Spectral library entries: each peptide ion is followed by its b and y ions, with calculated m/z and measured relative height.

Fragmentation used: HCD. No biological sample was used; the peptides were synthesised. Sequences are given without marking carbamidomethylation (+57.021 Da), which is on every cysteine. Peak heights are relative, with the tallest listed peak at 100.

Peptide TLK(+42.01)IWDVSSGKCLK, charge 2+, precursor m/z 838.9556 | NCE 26
[147.113, 3] y1,[215.139, 7] b2,[260.197, 2] y2,[385.245, 72] b3
[420.228, 9] y3,[498.329, 24] b4,[590.295, 3] y10²⁺,[605.344, 5] y5
[646.837, 7] y11²⁺,[684.408, 7] b5,[692.376, 11] y6,[731.890, 65] y12²⁺
[779.408, 28] y7,[788.432, 8] y13²⁺,[799.435, 6] b6,[878.476, 25] y8
[898.503, 3] b7,[993.503, 38] y9,[1179.583, 100] y10,[1292.667, 49] y11
[1462.772, 10] y12,[1530.798, 2] b13

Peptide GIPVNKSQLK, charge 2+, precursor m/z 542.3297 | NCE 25
[171.113, 2] b2,[457.277, 100] y8²⁺,[717.425, 4] y6,[816.494, 1] y7
[913.547, 11] y8

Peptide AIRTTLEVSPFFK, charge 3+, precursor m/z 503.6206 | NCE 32
[147.113, 11] y1,[185.128, 3] b2,[269.655, 21] y4²⁺,[272.166, 3] b5²⁺
[294.181, 39] y2,[313.171, 9] y5²⁺,[328.708, 2] b6²⁺,[341.230, 6] b3
[393.229, 5] b7²⁺,[441.250, 18] y3,[486.280, 2] b9²⁺,[538.302, 89] y4
[543.325, 66] b5,[608.340, 3] b11²⁺,[625.334, 70] y5,[656.409, 60] b6
[662.867, 9] y11²⁺,[719.409, 3] y12²⁺,[724.403, 47] y6,[785.452, 100] b7
[853.445, 26] y7,[884.520, 11] b8,[966.529, 1] y8,[971.552, 2] b9

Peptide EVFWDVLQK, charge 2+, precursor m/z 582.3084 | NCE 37
[147.113, 28] y1,[229.118, 50] b2,[275.171, 50] y2,[376.187, 4] b3
[388.255, 63] y3,[394.719, 2] y6²⁺,[468.253, 3] y7²⁺,[487.324, 44] y4
[562.266, 6] b4,[602.351, 100] y5,[677.293, 2] b5,[788.430, 75] y6
[935.499, 43] y7

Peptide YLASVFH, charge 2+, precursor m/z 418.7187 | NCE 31
[156.077, 100] y1,[277.155, 13] b2,[303.145, 55] y2,[402.214, 7] y3
[489.246, 18] y4,[560.283, 34] y5,[673.367, 10] y6

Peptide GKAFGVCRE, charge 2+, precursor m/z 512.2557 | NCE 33
[186.124, 37] b2,[257.161, 16] b3,[304.162, 5] y2,[384.179, 2] y6²⁺
[404.229, 11] b4,[438.729, 2] b8²⁺,[464.192, 18] y3,[483.745, 22] y8²⁺
[563.261, 11] y4,[620.282, 75] y5,[767.350, 78] y6,[838.388, 100] y7
[876.451, 2] b8

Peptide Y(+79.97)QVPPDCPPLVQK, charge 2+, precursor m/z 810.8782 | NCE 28
[147.113, 4] y1,[275.171, 4] y2,[372.096, 37] b2,[374.240, 1] y3
[471.164, 9] b3,[527.273, 5] y9²⁺,[575.800, 100] y10²⁺,[681.429, 6] y6
[841.460, 4] y7,[956.487, 2] y8,[1053.540, 8] y9,[1150.593, 53] y10
[1249.661, 2] y11,[1346.585, 1] b11

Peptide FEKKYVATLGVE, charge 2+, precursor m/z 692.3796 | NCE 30
[148.060, 100] y1,[247.129, 61] y2,[277.118, 39] b2,[304.150, 24] y3
[405.213, 6] b3,[417.234, 24] y4,[484.266, 14] b8²⁺,[518.282, 14] y5
[533.308, 16] b4,[540.808, 22] b9²⁺,[554.324, 14] y10²⁺,[569.319, 67] b10²⁺
[589.319, 6] y6,[618.853, 43] b11²⁺,[696.372, 14] b5,[795.440, 37] b6
[866.477, 35] b7,[967.525, 31] b8,[979.546, 8] y9,[1080.609, 22] b9
[1107.641, 8] y10,[1137.630, 51] b10,[1236.699, 8] b11

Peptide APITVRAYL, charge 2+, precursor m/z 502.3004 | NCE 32
[132.102, 4] y1,[169.097, 26] b2,[282.181, 3] b3,[295.165, 2] y2
[319.703, 2] b6²⁺,[383.229, 2] b4,[466.782, 26] y8²⁺,[522.303, 5] y4
[621.372, 16] y5,[638.398, 2] b6,[709.436, 2] b7,[722.420, 100] y6
[835.504, 57] y7,[872.499, 2] b8,[932.556, 8] y8

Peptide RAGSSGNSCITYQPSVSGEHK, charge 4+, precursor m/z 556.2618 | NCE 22
[147.113, 1] y1,[315.651, 5] b7²⁺,[359.167, 33] b8²⁺,[372.199, 2] b4
[411.535, 3] y11³⁺,[420.714, 13] y8²⁺,[439.183, 8] b9²⁺,[449.230, 7] y12³⁺
[459.231, 4] b5,[470.236, 1] y4,[484.743, 7] y9²⁺,[495.725, 5] b10²⁺
[502.573, 14] y13³⁺,[516.253, 15] b6,[531.584, 18] y14³⁺,[546.249, 7] b11²⁺
[557.268, 8] y5,[566.275, 17] y10²⁺,[569.598, 2] y15³⁺,[616.799, 100] y11²⁺
[627.780, 1] b12²⁺,[630.295, 30] b7,[656.336, 4] y6,[673.341, 83] y12²⁺
[717.327, 13] b8,[743.368, 4] y7,[753.356, 31] y13²⁺,[796.872, 21] y14²⁺
[840.421, 42] y8,[877.358, 14] b9,[968.480, 4] y9,[990.442, 2] b10
[1131.543, 2] y10

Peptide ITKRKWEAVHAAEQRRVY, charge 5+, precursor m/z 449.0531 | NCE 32
[182.081, 6] y1,[215.139, 5] b2,[361.209, 61] y5²⁺,[377.200, 41] y9³⁺
[410.223, 4] y10³⁺,[417.244, 8] b10³⁺,[425.730, 4] y6²⁺,[433.902, 7] y11³⁺
[437.251, 5] y3,[440.923, 3] b11³⁺,[461.249, 23] y7²⁺,[464.602, 1] b12³⁺
[471.780, 1] b7²⁺,[476.916, 1] y12³⁺,[496.767, 96] y8²⁺,[507.298, 8] b8²⁺
[507.616, 2] b13³⁺,[538.943, 2] y13³⁺,[565.297, 100] y9²⁺,[581.641, 2] y14³⁺
[614.831, 22] y10²⁺,[625.362, 5] b10²⁺,[633.675, 7] y15³⁺,[650.349, 29] y11²⁺
[654.370, 2] b16³⁺,[676.373, 5] y16³⁺,[714.871, 15] y12²⁺,[721.410, 2] y5
[807.910, 3] y13²⁺